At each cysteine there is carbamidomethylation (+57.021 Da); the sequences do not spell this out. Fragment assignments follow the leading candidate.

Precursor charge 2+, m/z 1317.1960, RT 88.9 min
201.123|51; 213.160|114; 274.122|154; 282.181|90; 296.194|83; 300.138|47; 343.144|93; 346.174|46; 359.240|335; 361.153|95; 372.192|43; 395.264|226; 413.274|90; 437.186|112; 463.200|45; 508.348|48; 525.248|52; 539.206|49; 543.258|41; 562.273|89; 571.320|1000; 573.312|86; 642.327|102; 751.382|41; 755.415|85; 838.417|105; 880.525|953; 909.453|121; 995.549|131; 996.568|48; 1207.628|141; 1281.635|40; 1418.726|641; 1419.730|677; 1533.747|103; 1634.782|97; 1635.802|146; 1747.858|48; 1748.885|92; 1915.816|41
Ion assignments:
359.240  y3+
571.320  y5+
880.525  y8+
995.549  y9+
1207.628  y11+
1418.726  y13+
1533.747  y14+
1634.782  y15+
1747.858  y16+
213.160  b2+
413.274  b4+
395.264  b4-H2O+
508.348  b5-H2O+
755.415  b7-H2O+
201.123  int LS
274.122  int IC
343.144  int SIC-H2O
361.153  int SIC
539.206  int PNPDD
1419.730  y13+ isotope
Likeliest peptide: VLLSICSLLTDPNPDDPLVPDIAR (prob. 0.90)
Modifications: only the fixed ones | Calculated monoisotopic mass: 2632.3782 Da | Matched intensity: 78% | Backbone bonds with an ion: 11 of 23 | Source protein: E2 ubiquitin-conjugating enzyme (DPMN_034330, A0A9D4M9Z0) | Location: 102-125 | Observed mass: 2632.377 Da

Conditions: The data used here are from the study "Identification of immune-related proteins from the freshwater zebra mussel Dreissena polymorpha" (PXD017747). Source species: Dreissena polymorpha. The protein sample was treated with trypsin for digestion. MS/MS acquired on Q Exactive HF.